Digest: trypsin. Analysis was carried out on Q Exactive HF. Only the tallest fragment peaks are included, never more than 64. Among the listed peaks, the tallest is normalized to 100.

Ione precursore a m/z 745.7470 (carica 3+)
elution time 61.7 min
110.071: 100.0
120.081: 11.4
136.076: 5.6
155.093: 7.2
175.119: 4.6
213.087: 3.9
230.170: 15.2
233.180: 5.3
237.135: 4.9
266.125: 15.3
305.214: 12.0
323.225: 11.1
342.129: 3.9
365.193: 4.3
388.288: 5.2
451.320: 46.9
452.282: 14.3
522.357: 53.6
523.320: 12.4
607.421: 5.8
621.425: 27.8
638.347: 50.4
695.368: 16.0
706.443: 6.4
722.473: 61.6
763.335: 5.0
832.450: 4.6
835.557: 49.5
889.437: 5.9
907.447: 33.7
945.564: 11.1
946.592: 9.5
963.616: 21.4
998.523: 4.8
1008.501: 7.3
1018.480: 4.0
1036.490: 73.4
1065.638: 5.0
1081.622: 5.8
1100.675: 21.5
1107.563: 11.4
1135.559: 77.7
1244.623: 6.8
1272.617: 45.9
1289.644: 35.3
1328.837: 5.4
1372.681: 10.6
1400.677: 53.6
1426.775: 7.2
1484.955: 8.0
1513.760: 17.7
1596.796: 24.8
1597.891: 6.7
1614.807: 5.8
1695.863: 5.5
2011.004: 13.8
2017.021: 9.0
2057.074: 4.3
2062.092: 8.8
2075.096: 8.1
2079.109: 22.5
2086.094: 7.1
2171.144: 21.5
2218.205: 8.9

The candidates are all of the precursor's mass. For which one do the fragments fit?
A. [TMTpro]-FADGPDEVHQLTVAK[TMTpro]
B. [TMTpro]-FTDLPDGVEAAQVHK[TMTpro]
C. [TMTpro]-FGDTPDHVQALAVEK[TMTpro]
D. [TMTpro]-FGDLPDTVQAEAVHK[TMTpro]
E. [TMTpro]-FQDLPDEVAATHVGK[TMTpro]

Option A.

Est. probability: 99%
Fragment annotation:
| m/z | ion |
|---|---|
| 451.32 | y1 +K[TMTpro] |
| 522.36 | y2 +A |
| 621.43 | y3 +V |
| 722.47 | y4 +T |
| 835.56 | y5 +L |
| 963.62 | y6 +Q |
| 1100.68 | y7 +H |
| 1597.89 | y12 |
| 452.28 | b1 +[TMTpro]-F |
| 523.32 | b2 +A |
| 638.35 | b3 +D |
| 695.37 | b4 +G |
| 907.45 | b6 +PD |
| 1036.49 | b7 +E |
| 1135.56 | b8 +V |
| 1272.62 | b9 +H |
| 1400.68 | b10 +Q |
| 1513.76 | b11 +L |
| 1614.81 | b12 +T |
| 946.59 | y6-NH3 |
| 1426.78 | y10-NH3 |
| 889.44 | b6-H2O |
| 1018.48 | b7-H2O |
| 1596.80 | b12-H2O |
| 1695.86 | b13-H2O |
| 1008.50 | a7 |
| 1107.56 | a8 |
| 1244.62 | a9 |
| 1372.68 | a10 |
| 213.09 | int(PD) |
| 237.14 | int(VH) |
| 266.13 | int(HQ) |
| 342.13 | int(PDE) |
| 365.19 | int(VHQ) |
| 110.07 | immonium H |
| 120.08 | immonium F |
| 305.21 | tag ion |